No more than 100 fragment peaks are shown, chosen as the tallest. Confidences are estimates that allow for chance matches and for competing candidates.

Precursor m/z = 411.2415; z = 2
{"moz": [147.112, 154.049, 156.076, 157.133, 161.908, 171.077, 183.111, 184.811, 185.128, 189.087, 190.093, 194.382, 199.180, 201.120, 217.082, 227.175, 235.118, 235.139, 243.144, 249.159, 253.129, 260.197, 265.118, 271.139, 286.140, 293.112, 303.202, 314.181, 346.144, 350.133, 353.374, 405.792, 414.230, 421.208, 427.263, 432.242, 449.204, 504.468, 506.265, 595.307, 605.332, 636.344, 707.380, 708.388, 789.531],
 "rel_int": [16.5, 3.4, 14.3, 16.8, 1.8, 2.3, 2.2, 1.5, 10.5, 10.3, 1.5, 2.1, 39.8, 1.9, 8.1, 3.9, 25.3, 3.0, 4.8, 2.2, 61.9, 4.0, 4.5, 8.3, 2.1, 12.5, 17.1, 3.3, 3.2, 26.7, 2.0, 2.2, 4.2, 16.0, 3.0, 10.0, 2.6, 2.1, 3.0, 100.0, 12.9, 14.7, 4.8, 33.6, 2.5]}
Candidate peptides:
1. LIYEGVK | 99%
Modifications: none | Elemental formula: C39H64N8O11 | Monoisotopic mass: 820.4695 Da | Bond coverage: 5 of 6 | Protein: Acetyl-CoA carboxylase 1 (ACACA, Q13085) | Protein's organism: Homo sapiens | Peptide ends: one end was not made by the enzyme
Peaks accounted for: 147.112 = y1, 199.180 = a2, 227.175 = b2, 265.118 = int YE-CO, 286.140 = int EGV, 293.112 = int YE, 303.202 = y3, 350.133 = int YEG, 414.230 = y4-H2O, 432.242 = y4, 449.204 = int YEGV, 595.307 = y5, 708.388 = y6

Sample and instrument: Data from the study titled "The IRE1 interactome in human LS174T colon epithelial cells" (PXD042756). The sample was prepared from Homo sapiens. Sample conditions: strain: LS174T; material: colon epithelial cell line. Protein cleavage by trypsin. Acquisition instrument: Q Exactive. The peak lists were processed by MaxQuant, which moves fragments of known charge to their 1+ m/z.